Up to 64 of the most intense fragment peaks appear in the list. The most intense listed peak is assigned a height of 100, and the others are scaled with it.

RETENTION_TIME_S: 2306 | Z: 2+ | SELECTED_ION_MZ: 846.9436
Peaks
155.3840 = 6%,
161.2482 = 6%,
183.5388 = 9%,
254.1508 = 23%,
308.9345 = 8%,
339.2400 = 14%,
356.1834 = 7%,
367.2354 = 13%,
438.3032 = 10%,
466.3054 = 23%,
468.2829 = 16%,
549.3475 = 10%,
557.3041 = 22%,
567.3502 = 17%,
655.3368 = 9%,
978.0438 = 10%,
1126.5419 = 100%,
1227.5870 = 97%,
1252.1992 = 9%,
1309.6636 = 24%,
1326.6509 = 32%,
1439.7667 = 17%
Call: GPVLVTPDELDPLGDR [90%]
Elemental formula: C74H121N19O26 | Share of listed intensity explained: 73% | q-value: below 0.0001 | Protein: Ureidoglycolate lyase (FEAC_17270, A0A0D8FT94) | Protein positions: 185-200 | Stretches of unproven order: G1-V3, P7-D11, P12-R16
Annotation: 557.3041 -> y5, 1126.5419 -> y10, 1227.5870 -> y11, 1326.6509 -> y12, 254.1508 -> b3, 367.2354 -> b4, 466.3054 -> b5, 567.3502 -> b6, 549.3475 -> b6-H2O, 339.2400 -> a4

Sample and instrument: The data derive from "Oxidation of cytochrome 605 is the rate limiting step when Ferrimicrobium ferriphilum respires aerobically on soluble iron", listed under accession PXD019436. Taxonomy: Ferrimicrobium acidiphilum DSM 19497. Experimental condition: strain: DSM 19497; material: cells. Digestion: trypsin. Fragmentation was carried out by HCD, with Orbitrap Fusion as the instrument.